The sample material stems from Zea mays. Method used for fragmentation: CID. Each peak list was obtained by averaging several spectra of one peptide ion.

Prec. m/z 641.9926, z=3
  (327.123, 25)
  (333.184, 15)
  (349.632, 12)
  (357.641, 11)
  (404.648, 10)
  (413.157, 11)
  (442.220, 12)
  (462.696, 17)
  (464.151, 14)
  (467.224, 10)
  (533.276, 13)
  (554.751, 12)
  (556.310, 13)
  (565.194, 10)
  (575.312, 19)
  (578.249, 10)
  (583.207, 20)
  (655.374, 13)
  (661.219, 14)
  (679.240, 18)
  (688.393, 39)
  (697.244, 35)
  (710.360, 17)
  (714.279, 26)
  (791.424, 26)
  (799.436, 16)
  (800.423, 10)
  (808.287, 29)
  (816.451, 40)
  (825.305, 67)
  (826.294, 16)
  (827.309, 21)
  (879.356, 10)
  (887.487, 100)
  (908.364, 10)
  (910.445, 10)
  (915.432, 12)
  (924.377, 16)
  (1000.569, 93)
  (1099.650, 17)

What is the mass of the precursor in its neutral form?
It is 1922.956 Da, since (m/z − 1.00728) × 3 gives that value.

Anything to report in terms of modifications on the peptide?
Yes, it has carbamidomethylation on C2.

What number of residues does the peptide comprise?
It has 16 residues.

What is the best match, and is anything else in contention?
SC(cam)SFTNQVIAQLELWK (prob. 0.99)

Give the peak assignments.
887.487 (y7), 1000.569 (y8), 825.305 (b7), 816.451 (y6), 688.393 (y5), 697.244 (b6), 808.287 (b7-NH3), 583.207 (b5), 575.312 (y4), 679.240 (b6-H2O), 1099.650 (y9), 924.377 (b8), 826.294 (b7 M+1), 799.436 (y6-NH3), 333.184 (y2), 464.151 (b4-H2O), 442.220 (int. AQLE), 565.194 (b5-H2O), 910.445 (y15-NH3^2+)